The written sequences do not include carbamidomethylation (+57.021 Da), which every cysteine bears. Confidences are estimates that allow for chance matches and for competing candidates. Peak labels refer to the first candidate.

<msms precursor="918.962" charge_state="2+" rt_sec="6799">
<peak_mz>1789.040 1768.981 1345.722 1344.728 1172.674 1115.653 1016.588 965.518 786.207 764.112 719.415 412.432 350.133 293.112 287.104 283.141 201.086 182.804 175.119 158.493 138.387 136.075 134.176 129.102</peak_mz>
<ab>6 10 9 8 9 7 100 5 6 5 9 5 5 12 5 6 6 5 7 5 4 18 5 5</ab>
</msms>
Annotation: y1 = 175.119, y7 = 719.415, y10 = 1016.588, y11 = 1115.653, y12 = 1172.674, y14 = 1344.728, b2 = 201.086, internal EY = 293.112, internal YEG = 350.133, imm Y = 136.075, y14 iso1 = 1345.722
Top hit: AEYEGDGVPTVFVAVAGR
Posterior probability: 90%
Modifications: none; Formula: C82H125N21O27; Matched intensity: 73%; Backbone bonds with an ion: 7 of 17; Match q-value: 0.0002; Source protein: PurE domain-containing protein (PAICS, A0A671TYT7); Residues: 928-945; Organism: Sparus aurata; Measured neutral mass: 1835.909 Da; Stretches of unproven order: A1-E2, Y3-E4, G5-D6, P9-V11, F12-G17

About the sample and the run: The sample derives from Sparus aurata. Proteolysis: trypsin. The data come from Q Exactive.